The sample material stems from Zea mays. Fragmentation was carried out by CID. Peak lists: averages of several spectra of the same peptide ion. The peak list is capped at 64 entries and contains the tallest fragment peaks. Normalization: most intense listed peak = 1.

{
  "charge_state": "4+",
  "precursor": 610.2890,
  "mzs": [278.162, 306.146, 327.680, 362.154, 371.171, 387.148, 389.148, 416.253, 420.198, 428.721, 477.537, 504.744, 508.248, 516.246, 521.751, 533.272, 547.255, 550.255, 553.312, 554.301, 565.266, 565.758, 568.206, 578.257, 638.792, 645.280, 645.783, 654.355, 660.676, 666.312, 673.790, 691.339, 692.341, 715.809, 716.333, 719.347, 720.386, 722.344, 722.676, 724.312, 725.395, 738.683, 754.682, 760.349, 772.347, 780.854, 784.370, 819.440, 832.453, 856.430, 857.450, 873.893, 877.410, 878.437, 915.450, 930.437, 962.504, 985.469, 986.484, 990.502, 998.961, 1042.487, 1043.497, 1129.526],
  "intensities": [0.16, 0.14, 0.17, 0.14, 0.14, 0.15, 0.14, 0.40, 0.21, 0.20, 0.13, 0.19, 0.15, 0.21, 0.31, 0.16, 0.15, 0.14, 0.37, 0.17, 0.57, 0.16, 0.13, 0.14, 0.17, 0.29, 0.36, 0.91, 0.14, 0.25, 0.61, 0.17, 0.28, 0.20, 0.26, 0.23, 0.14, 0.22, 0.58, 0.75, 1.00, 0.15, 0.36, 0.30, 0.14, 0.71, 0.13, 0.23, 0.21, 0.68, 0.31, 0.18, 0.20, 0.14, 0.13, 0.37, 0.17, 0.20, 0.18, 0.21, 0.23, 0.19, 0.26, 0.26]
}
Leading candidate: SAN[Deamidated]PAHLWLTGC[Carbamidomethyl]SGEMATHLQR
Certainty: 0.99
PTMs: deamidation on N3 and carbamidomethylation on C12; Theoretical neutral mass: 2437.1267 Da; Bond coverage: 17 of 21; Residues the ladder does not order: A2-N3, P4-A5, L20-R22
Annotation:
  725.40 y6+
  654.36 y5+
  724.31 y13++
  780.85 y14++
  856.43 y7+
  673.79 y12++
  565.27 y10++
  416.25 y3+
  553.31 y4+
  930.44 y16++
  645.78 y11++ isotope
  521.75 y9++
  645.28 y11++
  1129.53 y10+
  666.31 y17+++
  998.96 y17++
  722.34 y19+++
  985.47 y8+
  715.81 y13-NH3++
  428.72 y7++
  1042.49 y9+
  986.48 y8+ isotope
  873.89 y15++
  327.68 y5++
  565.76 y10++ isotope
  389.15 GEMA internal
  306.15 PAH internal
  772.35 y14-NH3++
  784.37 y21+++